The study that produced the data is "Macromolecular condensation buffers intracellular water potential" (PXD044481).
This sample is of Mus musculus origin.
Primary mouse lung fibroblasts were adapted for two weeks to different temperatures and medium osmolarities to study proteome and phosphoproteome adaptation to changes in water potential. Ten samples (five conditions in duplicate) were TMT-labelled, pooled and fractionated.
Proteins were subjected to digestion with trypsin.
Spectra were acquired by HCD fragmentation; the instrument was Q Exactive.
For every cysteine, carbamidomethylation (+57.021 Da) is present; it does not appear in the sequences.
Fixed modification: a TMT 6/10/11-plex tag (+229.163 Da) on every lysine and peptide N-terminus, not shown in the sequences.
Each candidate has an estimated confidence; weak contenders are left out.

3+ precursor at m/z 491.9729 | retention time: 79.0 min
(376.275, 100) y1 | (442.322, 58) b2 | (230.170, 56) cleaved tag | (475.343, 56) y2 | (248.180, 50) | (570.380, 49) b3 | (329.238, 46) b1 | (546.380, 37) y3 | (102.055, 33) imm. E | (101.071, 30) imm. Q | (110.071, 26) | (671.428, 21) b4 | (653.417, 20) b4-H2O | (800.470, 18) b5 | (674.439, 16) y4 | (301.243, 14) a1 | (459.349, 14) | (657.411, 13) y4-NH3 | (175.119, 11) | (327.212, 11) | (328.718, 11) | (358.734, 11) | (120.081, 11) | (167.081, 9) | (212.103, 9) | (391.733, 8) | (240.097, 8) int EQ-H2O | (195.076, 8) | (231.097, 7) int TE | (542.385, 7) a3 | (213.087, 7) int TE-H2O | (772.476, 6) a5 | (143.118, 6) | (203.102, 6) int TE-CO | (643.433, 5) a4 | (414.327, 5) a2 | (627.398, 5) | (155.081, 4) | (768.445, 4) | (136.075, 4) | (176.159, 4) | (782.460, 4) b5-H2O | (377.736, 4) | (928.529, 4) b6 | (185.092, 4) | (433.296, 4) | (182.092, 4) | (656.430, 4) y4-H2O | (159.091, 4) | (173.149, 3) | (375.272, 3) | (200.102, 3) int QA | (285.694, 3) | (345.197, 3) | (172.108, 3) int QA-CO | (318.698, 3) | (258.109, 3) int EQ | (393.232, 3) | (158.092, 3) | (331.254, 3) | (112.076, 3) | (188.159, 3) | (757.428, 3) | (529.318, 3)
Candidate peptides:
#1 VLQTEQAVK, probability 99%
Formula: C60[13C]8H118N14[15N]2O19; Theoretical neutral mass: 1472.8968 Da; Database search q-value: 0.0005; Source protein: Mth938 domain-containing protein (Aamdc, Q8R0P4); Taxon: Mus musculus; Observed mass: 1472.897 Da